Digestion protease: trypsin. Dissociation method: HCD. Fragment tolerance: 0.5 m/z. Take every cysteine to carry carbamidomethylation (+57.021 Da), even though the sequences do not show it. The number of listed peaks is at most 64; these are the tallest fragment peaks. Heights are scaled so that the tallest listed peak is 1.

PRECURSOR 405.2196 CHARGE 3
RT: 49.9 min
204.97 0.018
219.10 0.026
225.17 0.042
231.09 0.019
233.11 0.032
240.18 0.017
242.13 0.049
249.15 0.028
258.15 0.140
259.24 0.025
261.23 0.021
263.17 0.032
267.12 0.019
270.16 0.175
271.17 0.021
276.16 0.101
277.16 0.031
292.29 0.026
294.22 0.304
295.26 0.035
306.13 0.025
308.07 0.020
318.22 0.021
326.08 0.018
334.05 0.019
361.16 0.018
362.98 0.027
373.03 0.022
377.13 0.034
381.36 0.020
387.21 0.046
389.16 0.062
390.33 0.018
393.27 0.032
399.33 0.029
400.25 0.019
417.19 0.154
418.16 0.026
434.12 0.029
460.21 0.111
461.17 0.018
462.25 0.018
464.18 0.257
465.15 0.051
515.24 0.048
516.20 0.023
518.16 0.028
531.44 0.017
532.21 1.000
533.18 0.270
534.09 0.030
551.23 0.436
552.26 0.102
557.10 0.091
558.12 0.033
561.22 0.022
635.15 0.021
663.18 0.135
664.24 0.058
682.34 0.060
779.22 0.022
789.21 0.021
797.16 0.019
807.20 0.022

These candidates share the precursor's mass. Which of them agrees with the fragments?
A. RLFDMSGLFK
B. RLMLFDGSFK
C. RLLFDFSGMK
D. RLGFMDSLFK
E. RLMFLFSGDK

Best fit: A

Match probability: 99%
Marked peaks:
  294.22 y2
  464.18 y4
  551.23 y5
  682.34 y6
  270.16 b2
  417.19 b3
  532.21 b4
  663.18 b5
  515.24 b4-17
  242.13 a2
  276.16 y5^2 or y2-18
  418.16 b3+i
  465.15 y4+i
  533.18 b4+i
  552.26 y5+i